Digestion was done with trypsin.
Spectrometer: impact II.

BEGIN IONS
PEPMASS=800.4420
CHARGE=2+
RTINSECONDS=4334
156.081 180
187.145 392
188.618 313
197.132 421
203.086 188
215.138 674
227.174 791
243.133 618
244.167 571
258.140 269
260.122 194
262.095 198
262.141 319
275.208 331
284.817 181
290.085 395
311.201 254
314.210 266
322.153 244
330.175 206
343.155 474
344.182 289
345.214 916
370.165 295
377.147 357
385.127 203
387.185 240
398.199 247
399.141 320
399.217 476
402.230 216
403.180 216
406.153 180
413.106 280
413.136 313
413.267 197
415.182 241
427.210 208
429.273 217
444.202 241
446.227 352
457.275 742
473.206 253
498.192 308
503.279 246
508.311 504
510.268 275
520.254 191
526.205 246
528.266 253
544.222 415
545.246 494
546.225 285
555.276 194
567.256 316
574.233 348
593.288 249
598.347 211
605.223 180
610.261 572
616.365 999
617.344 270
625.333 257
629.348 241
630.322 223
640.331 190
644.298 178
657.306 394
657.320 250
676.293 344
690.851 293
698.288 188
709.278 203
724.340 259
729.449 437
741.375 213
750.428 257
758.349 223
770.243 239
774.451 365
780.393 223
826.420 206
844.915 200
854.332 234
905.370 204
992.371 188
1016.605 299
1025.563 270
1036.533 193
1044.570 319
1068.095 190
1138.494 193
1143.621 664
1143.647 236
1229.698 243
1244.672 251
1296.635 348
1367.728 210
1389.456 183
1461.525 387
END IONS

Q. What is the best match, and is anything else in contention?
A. ITLEEGDLILTGTPK
Confidence in the match: 0.99

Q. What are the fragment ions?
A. 244.167 is y2, 345.214 is y3, 402.230 is y4, 503.279 is y5, 616.365 is y6, 729.449 is y7, 1143.621 is y11, 215.138 is b2, 758.349 is b7, 598.347 is y6-H2O, 1367.728 is y13-H2O, 197.132 is b2-H2O, 187.145 is a2

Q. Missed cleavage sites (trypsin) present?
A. Count: 0.